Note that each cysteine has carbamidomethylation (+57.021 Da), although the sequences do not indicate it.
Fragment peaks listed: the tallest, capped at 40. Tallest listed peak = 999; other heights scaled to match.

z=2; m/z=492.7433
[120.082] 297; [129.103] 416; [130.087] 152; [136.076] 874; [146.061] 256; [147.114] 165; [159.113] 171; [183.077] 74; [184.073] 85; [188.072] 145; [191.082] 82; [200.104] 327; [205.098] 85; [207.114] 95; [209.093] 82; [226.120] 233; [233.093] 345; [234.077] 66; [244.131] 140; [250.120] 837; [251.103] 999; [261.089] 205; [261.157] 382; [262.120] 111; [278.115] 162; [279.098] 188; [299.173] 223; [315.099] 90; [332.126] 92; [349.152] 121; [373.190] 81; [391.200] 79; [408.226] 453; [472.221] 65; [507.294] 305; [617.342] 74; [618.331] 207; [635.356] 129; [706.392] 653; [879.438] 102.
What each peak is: y1 +K = 147.11; y2 +N = 261.16; y3 +F = 408.23; y4 +V = 507.29; y5 +Q = 635.36; y6 +A = 706.39; b2 +N(deam)Y = 279.10; y1-18 = 129.10; y1-17 = 130.09; y2-17 = 244.13; y3-17 = 391.20; y5-17 = 618.33; b2-18 = 261.09; b3-18 = 332.13; a2 = 251.10; internal AQ = 200.10; internal FN = 262.12; internal AQV = 299.17; imm F = 120.08; imm Y = 136.08
Best candidate: N(deam)YAQVFNK
Confidence in the match: fairly confident
Other contenders: NYAQVFNK picked at isotope +1 (doubtful)
PTMs: deamidation on N1; Theoretical neutral mass: 983.4712 Da; Error: +0.8 ppm; From protein: eIF5-mimic protein 1 (BZW2, Q9Y6E2); Position in protein: 110-117; Protein's organism: Homo sapiens

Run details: Source organism: Homo sapiens. Cleavage enzyme: trypsin. Precursors were fragmented using HCD.